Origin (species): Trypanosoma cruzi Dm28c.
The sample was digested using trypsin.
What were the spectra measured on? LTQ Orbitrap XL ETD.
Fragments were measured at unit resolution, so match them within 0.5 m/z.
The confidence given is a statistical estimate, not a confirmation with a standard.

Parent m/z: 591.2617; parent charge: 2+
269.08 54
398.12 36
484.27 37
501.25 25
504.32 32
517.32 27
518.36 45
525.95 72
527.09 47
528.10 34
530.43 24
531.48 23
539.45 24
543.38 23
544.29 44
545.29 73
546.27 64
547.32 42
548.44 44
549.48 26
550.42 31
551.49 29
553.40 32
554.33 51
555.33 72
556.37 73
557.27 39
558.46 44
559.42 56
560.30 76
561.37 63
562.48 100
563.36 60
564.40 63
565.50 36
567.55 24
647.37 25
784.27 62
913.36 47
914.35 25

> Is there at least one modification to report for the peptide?
Modifications to report: none.

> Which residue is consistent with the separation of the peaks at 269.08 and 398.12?
The difference is 129.04, which corresponds to glutamate (E), residue mass 129.04.

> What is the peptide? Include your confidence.
MHEHSEHFK - 99%

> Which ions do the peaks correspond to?
269.08: b2, 398.12: b3, 525.95: y8^2, 560.30: y4, 647.37: y5, 784.27: y6, 913.36: y7, 914.35: y7+i

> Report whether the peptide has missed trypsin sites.
No missed sites.